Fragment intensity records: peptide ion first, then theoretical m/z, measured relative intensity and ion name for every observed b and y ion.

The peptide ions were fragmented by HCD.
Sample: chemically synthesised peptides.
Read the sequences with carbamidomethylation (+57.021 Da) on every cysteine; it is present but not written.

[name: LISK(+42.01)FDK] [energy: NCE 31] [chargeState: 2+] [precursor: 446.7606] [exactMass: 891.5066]
Peak	peak_mz	I(rel)	assignment
1	147.113	0.04	y1
2	227.175	0.09	b2
3	262.140	0.08	y2
4	390.219	0.01	y6++
5	409.208	0.24	y3
6	579.314	0.06	y4
7	666.346	1.00	y5
8	779.430	0.20	y6
//

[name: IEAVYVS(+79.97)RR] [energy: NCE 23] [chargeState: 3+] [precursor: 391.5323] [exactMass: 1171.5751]
Peak	peak_mz	I(rel)	assignment
1	166.114	0.04	y2++
2	175.119	0.32	y1
3	243.134	1.00	b2
4	314.171	0.09	b3
5	331.220	0.08	y2
6	380.679	0.10	y5++
7	430.213	0.11	y6++
8	465.731	0.93	y7++
9	498.218	0.06	y3
10	530.253	0.44	y8++
11	597.287	0.11	y4
12	760.350	0.06	y5
//

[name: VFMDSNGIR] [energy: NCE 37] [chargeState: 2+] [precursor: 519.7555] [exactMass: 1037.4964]
Peak	peak_mz	I(rel)	assignment
1	175.119	0.18	y1
2	247.144	0.21	b2
3	288.203	0.02	y2
4	345.224	0.05	y3
5	459.267	0.04	y4
6	546.299	0.67	y5
7	661.326	0.56	y6
8	792.367	1.00	y7
9	939.435	0.26	y8
//

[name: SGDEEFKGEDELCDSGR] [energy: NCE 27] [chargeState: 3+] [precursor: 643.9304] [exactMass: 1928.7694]
Peak	peak_mz	I(rel)	assignment
1	145.061	0.16	b2
2	175.119	0.02	y1
3	232.140	0.03	y2
4	260.088	0.21	b3
5	297.619	0.18	y5++
6	319.172	0.21	y3
7	354.161	0.13	y6++
8	389.130	0.07	b4
9	434.199	0.38	y4
10	476.195	0.02	y8++
11	490.204	0.01	b9++
12	518.173	0.07	b5
13	547.717	0.07	b10++
14	594.230	1.00	y5
15	612.239	0.11	b11++
16	633.275	0.13	y11++
17	665.241	0.05	b6
18	668.781	0.03	b12++
19	706.809	0.29	y12++
20	707.314	0.46	y6
21	771.330	0.21	y13++
22	793.336	0.02	b7
23	835.852	0.23	y14++
24	836.357	0.27	y7
25	850.358	0.01	b8
26	893.365	0.25	y15++
27	921.876	0.13	y16++
28	951.384	0.07	y8
29	979.400	0.06	b9
30	1080.426	0.02	y9
31	1094.427	0.08	b10
32	1137.448	0.10	y10
33	1223.470	0.26	b11
34	1336.554	0.05	b12
//

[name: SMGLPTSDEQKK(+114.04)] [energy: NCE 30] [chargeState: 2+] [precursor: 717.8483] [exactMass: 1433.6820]
Peak	peak_mz	I(rel)	assignment
1	219.080	0.18	b2
2	261.156	0.07	y1
3	276.101	0.74	b3
4	389.185	0.09	b4
5	389.251	0.05	y2
6	517.309	0.03	y3
7	523.759	0.46	y8++
8	646.352	0.03	y4
9	761.379	0.03	y5
10	848.411	0.13	y6
11	949.458	0.10	y7
12	1046.511	1.00	y8
13	1216.617	0.05	y10
//

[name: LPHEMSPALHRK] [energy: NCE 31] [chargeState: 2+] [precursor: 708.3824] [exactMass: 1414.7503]
Peak	peak_mz	I(rel)	assignment
1	147.113	0.01	y1
2	211.144	0.04	b2
3	303.214	0.02	y2
4	348.203	0.07	b3
5	440.273	0.04	y3
6	477.246	0.06	b4
7	534.785	0.03	y9++
8	603.314	1.00	y10++
9	635.330	0.04	b11++
10	651.840	0.39	y11++
11	695.318	0.02	b6
12	721.447	0.18	y6
13	808.479	0.16	y7
14	863.408	0.01	b8
15	939.519	0.29	y8
16	1068.562	0.23	y9
17	1113.551	0.01	b10
18	1205.621	0.14	y10
//

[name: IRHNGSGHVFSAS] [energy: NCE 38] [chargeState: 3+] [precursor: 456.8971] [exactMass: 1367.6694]
Peak	peak_mz	I(rel)	assignment
1	106.050	0.36	y1
2	177.087	0.08	y2
3	204.129	0.02	b3++
4	261.151	0.03	b4++
5	270.192	0.06	b2
6	289.662	0.04	b5++
7	407.251	0.04	b3
8	430.218	1.00	b8++
9	479.752	0.14	b9++
10	521.294	0.03	b4
11	553.286	0.03	b10++
12	596.802	0.03	b11++
13	665.348	0.06	b6
14	722.369	0.43	b7
15	859.428	0.20	b8
//